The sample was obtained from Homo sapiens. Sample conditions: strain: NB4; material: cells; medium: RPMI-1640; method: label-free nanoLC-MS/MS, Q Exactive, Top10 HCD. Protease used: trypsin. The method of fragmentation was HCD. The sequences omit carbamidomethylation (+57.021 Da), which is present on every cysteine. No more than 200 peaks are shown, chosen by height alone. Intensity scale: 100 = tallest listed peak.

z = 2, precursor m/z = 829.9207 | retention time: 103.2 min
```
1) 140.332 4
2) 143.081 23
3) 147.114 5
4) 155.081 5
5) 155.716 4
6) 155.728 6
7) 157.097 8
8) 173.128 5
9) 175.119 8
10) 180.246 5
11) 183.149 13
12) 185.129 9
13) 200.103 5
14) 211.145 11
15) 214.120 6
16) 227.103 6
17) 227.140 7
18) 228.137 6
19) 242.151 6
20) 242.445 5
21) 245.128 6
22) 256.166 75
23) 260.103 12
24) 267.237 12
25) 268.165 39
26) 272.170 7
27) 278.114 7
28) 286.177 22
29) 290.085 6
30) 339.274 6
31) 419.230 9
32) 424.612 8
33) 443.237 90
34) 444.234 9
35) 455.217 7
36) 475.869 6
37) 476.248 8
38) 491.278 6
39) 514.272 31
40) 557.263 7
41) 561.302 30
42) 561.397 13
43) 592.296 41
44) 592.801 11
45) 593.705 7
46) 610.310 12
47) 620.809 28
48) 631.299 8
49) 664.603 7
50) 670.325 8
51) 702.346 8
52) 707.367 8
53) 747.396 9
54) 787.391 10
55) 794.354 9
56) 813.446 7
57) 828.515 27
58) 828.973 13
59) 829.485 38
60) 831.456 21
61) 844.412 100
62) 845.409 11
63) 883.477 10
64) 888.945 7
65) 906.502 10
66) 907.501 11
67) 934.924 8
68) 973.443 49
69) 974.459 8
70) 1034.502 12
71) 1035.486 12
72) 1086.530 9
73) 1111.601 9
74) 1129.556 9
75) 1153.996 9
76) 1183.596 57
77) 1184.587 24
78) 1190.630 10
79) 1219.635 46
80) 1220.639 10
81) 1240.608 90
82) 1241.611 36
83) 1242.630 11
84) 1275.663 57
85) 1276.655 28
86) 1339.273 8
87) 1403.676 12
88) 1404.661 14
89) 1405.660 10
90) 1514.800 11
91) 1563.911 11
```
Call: (+43.01)-VLYGPLEGCLAPNGR
Match confidence: confident
Other candidates: none
PTMs: carbamylation on the N-terminus | Matched intensity: 51% | Protein: Ral GTPase-activating protein subunit alpha-2 (RALGAPA2, Q2PPJ7) | Position in protein: 1476-1490 | Measured neutral mass: 1657.827 Da | Residues the ladder does not order: C9-L10, P12-G14
Ion assignments: 175.119 (y1), 443.237 (y4), 514.272 (y5), 787.391 (y7), 844.412 (y8), 973.443 (y9), 1086.530 (y10), 1183.596 (y11), 592.296 (y11^2), 1240.608 (y12), 620.809 (y12^2), 1403.676 (y13), 702.346 (y13^2), 143.081 (b1), 256.166 (b2), 419.230 (b3), 476.248 (b4), 155.081 (internal GP), 183.149 (internal PL-28), 185.129 (internal LA), 211.145 (internal PL), 268.165 (internal GPL), 670.325 (internal PLEGCL), 592.801 (y11^2 iso1), 845.409 (y8 iso1), 1241.611 (y12 iso1)